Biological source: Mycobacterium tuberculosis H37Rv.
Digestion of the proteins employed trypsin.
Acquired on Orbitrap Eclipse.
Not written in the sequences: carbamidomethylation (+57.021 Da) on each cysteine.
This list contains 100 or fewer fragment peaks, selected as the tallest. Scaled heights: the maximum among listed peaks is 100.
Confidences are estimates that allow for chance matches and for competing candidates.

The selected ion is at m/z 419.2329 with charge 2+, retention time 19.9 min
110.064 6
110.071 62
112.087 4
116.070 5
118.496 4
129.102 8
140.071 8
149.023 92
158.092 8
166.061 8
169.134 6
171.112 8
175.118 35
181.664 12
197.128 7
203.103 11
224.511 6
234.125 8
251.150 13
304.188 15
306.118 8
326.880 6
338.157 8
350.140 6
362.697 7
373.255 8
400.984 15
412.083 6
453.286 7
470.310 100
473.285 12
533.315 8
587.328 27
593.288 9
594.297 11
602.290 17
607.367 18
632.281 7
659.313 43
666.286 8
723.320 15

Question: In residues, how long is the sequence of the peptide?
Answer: The peptide has 7 residues.

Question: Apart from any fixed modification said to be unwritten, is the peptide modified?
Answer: None to report.

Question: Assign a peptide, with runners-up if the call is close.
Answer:
#1 TEHPVVR 98%

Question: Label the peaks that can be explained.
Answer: y1+ (175.118), y3+ (373.255), y4+ (470.310), y5+ (607.367), y5++ (304.188), y1-NH3+ (158.092), y4-NH3+ (453.286), b3-H2O+ (350.140), a2+ (203.103), int. PV-CO (169.134), int. PV (197.128), imm. H (110.071), imm. R-NH3 (112.087)

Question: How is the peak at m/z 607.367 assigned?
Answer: The ion y5+ accounts for m/z 607.367: the last 5 residues (HPVVR), charge 1+.